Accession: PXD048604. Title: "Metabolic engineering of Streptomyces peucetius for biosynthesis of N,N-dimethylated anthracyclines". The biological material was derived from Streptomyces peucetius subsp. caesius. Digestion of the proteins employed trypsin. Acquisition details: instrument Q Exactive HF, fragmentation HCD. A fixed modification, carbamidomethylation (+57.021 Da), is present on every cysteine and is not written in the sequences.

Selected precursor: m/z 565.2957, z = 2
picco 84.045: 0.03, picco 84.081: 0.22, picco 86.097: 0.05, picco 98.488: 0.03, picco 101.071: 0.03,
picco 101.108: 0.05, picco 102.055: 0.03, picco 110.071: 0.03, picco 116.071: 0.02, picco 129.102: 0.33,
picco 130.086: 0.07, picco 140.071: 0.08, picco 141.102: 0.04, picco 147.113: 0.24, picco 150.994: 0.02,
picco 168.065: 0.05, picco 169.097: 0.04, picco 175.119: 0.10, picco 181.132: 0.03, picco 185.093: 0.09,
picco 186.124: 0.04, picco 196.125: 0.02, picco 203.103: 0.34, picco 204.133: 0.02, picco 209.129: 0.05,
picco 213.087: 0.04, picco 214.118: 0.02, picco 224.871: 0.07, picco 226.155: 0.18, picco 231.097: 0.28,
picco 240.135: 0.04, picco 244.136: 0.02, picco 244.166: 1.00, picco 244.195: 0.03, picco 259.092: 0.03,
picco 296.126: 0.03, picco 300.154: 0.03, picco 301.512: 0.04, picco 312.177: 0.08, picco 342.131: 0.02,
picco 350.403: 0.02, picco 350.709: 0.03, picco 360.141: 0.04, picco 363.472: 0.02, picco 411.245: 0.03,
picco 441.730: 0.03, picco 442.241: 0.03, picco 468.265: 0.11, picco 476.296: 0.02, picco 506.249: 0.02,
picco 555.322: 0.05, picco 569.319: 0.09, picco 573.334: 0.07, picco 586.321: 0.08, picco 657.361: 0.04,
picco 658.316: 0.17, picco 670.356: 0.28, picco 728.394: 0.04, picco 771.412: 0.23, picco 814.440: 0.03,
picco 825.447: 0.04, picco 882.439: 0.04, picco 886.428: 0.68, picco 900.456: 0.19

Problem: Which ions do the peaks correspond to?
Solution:
  147.113 y1 +K
  244.166 y2 +P
  300.154 b3 +IDA
  555.322 b5 +VR
  670.356 b6 +N[Deamidated]
  771.412 b7 +T
  886.428 b8 +D
  129.102 y1-H2O
  130.086 y1-NH3
  226.155 y2-H2O
  442.241 y8-H2O++
  185.093 int DP-CO
  213.087 int DP
  84.081 immonium K-NH3
  86.097 immonium L/I
  101.108 immonium K

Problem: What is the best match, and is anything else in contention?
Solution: IDAVRN[Deamidated]TDPK (very strong)

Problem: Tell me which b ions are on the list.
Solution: b3, b5, b6, b7 and b8.

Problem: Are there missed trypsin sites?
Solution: 1, located after R5.

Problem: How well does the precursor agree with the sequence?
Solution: With a calculated m/z of 565.2960, the error comes to -0.6 ppm.

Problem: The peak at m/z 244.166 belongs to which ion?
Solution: m/z 244.166 is assigned as y2, that is, the last 2 residues (PK), charge 1+.